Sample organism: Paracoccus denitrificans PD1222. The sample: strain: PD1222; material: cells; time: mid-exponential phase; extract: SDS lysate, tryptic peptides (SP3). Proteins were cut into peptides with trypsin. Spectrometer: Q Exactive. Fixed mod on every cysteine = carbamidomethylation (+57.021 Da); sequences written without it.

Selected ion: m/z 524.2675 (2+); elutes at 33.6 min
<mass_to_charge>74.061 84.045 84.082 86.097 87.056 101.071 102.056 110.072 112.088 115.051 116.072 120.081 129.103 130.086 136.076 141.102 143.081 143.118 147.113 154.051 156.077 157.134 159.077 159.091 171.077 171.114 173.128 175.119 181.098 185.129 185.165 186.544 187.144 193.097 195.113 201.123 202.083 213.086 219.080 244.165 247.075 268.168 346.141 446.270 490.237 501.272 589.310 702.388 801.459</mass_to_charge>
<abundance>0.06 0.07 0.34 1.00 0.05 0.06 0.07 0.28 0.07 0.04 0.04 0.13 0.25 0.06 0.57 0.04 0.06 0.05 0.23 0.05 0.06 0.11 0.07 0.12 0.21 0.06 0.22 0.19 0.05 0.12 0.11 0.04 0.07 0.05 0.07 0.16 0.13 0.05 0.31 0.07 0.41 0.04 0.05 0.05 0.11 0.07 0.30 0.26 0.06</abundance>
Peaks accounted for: y1+ 175.119 | y4+ 490.237 | y5+ 589.310 | y6+ 702.388 | y7+ 801.459 | b2+ 247.075 | b3+ 346.141 | a2+ 219.080 | immonium L/I 86.097 | immonium N 87.056 | immonium R-NH3 112.088
Assignment: DMVLVNNSR, 99%
Modifications: none
Chemical formula: C42H74N14O15S
Calculated monoisotopic mass: 1046.5179 Da
Precursor mass error: +2.4 ppm
Bonds covered: 5 of 8
From protein: EVE domain-containing protein (Pden_2001, A1B3J9)
Residues: 109-117
Neutral mass: 1046.520 Da
Order not shown by the fragments: D1-M2, N6-S8